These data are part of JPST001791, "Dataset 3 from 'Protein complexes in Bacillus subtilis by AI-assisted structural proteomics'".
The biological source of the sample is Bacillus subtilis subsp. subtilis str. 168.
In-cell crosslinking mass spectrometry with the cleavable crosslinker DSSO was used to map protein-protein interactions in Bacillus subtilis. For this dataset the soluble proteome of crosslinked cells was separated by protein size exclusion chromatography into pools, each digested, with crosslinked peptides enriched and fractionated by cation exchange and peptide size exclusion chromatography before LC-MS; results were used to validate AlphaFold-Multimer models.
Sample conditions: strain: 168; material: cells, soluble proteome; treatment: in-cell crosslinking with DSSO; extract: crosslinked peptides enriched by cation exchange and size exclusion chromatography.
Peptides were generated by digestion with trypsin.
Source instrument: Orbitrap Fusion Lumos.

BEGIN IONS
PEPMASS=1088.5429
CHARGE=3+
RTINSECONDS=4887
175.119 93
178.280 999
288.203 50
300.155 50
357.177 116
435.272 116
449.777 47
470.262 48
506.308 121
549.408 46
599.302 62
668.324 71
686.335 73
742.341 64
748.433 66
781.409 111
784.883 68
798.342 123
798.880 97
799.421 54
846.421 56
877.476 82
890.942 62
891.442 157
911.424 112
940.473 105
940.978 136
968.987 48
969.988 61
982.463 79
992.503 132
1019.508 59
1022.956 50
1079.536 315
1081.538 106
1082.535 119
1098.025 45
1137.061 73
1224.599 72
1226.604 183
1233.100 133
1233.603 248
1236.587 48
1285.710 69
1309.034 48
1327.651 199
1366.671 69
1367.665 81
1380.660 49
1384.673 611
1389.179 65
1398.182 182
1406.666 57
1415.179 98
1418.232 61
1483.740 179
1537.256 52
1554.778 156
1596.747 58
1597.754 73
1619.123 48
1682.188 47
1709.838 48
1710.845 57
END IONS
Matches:
* IADGIESIPEHTEGFIAVGTFSDEELAFLR (99%)
Modified residues: none
Molecular formula: C147H223N35O49
Monoisotopic mass: 3262.6034 Da
Bond coverage: 20 of 29
Source protein: HTH-type transcriptional regulator GanR (ganR, O07008)
Position in protein: 99-128
Organism: Bacillus subtilis
Peak identities: 175.119 is y1; 288.203 is y2; 435.272 is y3; 506.308 is y4; 748.433 is y6; 877.476 is y7; 992.503 is y8; 1079.536 is y9; 1226.604 is y10; 1327.651 is y11; 1384.673 is y12; 1483.740 is y13; 1554.778 is y14; 1233.100 is y22²⁺; 300.155 is b3; 357.177 is b4; 470.262 is b5; 599.302 is b6; 686.335 is b7; 799.421 is b8; 1596.747 is b15; 798.880 is b15²⁺; 1709.838 is b16; 890.942 is b17²⁺; 940.473 is b18²⁺; 968.987 is b19²⁺; 1019.508 is b20²⁺; 1415.179 is b27²⁺; 1366.671 is y12-H2O; 1224.599 is y22-NH3²⁺; 1389.179 is y25-NH3²⁺; 668.324 is b7-H2O; 781.409 is b8-H2O; 846.421 is b16-H2O²⁺; 1082.535 is parent-H2O³⁺; 940.978 is b18²⁺+i; 1233.603 is y22²⁺+i; 1367.665 is y12-H2O+i; 1597.754 is b15+i; 1710.845 is b16+i